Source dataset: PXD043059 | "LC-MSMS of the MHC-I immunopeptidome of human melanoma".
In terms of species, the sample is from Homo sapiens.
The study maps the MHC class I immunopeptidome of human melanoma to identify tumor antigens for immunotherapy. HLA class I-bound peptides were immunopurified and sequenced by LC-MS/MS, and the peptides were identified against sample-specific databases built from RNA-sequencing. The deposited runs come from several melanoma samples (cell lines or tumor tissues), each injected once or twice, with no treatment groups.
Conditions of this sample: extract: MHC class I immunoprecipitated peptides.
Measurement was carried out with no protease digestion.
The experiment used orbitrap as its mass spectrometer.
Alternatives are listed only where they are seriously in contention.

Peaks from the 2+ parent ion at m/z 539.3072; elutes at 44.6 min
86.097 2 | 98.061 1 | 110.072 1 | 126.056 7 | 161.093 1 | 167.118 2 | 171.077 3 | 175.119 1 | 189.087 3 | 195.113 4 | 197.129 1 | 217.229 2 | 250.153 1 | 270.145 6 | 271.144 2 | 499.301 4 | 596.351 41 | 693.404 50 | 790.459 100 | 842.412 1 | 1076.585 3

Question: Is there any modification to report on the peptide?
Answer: No.

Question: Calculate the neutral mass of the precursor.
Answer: That works out to 1076.600 Da: (m/z − 1.00728) × 2.

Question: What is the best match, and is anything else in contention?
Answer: TSVPPPPAVGR
Estimated probability: 99%

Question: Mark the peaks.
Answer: a2 at 161.093, int PP-CO at 167.118, b2-H2O at 171.077, y1 at 175.119, b2 at 189.087, int PP at 195.113, int VP at 197.129, y5++ at 250.153, b3-H2O at 270.145, y5 at 499.301, y6 at 596.351, y7 at 693.404, y8 at 790.459

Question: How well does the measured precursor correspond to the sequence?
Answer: By calculation the m/z is 539.3062, which means an error of +1.9 ppm.

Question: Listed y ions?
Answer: y1, y5, y6, y7 and y8.

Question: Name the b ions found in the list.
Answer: b2.